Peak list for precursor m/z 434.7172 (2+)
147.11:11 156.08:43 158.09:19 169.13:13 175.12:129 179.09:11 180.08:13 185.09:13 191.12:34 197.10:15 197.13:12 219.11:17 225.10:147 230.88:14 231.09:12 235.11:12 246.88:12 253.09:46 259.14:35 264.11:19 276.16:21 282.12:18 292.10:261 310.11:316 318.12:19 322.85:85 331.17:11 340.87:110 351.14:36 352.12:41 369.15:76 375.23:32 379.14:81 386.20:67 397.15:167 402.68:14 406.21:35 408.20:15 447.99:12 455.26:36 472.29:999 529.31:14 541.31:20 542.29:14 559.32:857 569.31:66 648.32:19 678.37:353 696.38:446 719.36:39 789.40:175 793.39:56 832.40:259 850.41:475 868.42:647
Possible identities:
* GDHSPVTR 0.99
PTMs: none; Calculated mass: 867.4199 Da; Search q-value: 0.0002; Source protein: Protein unc-45 homolog A (UNC45A, Q9H3U1); Residues: 915-922; Observed mass: 867.420 Da
Peak labels: 158.09 is y1-NH3; 169.13 is internal-PV-CO; 175.12 is y1; 185.09 is internal-SP; 197.10 is internal-HS-CO; 197.13 is internal-PV; 225.10 is internal-HS; 253.09 is internal-DH; 259.14 is y2-NH3; 276.16 is y2; 282.12 is a3; 292.10 is b3-H2O; 310.11 is b3; 369.15 is a4; 375.23 is y3; 379.14 is b4-H2O; 397.15 is b4; 406.21 is y7++; 455.26 is y4-NH3; 472.29 is y4; 541.31 is y5-H2O; 542.29 is y5-NH3; 559.32 is y5; 678.37 is y6-H2O; 696.38 is y6; 793.39 is y7-H2O; 868.42 is prec

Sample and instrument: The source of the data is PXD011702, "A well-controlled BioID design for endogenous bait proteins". Organism: Homo sapiens. Sample conditions: strain: HCT116; material: cells; treatment: doxorubicin and biotin; dose: doxorubicin 1 µM; biotin 50 µM; time: 24 h; medium: McCoy's 5A with dialyzed FBS; extract: streptavidin enrichment of biotinylated proteins. Digestion: trypsin. MS/MS acquired on Q Exactive. Fragment peaks have been charge-reduced to 1+ wherever their charge could be determined.